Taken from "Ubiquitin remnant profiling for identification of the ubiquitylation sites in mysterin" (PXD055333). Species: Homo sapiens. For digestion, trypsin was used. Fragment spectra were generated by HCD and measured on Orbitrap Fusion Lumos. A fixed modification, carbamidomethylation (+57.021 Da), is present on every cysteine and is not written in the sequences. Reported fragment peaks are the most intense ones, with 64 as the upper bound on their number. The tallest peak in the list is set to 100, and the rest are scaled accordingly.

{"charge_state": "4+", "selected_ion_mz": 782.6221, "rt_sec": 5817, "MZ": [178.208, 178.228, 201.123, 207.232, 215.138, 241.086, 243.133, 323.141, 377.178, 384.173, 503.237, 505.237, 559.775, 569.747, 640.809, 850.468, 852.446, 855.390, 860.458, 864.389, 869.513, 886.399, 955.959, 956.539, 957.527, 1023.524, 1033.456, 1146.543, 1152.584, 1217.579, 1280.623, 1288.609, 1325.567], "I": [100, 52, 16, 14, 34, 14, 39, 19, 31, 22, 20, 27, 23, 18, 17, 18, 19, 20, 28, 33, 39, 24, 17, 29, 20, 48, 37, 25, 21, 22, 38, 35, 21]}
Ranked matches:
* LEEENRDFLAALEDAMEQYK[+114.0429]LQSDR	90%
Modifications: a diglycine remnant of ubiquitin on K20
Elemental formula: C132H207N37O49S
Monoisotopic mass: 3126.4564 Da
Mass error: +0.9 ppm
Share of listed intensity explained: 45%
Backbone bonds with an ion: 11 of 24
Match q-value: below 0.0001
From protein: Kinesin-like protein KIF7 (KIF7, Q2M1P5)
Position in protein: 499-523
Order not fixed by the main ion series: L1-E2, E3-D7, L12-M16, E17-Q18, K20-L21, S23-R25
Peaks accounted for: 215.138 = a2 | 243.133 = b2 | 377.178 = y3 | 505.237 = y4 | 640.809 = y9^2 | 860.458 = y6 | 886.399 = b7 | 955.959 = y15^2 | 1023.524 = y7 | 1033.456 = b8 | 1146.543 = b9 | 1217.579 = b10 | 1280.623 = y9 | 1288.609 = b11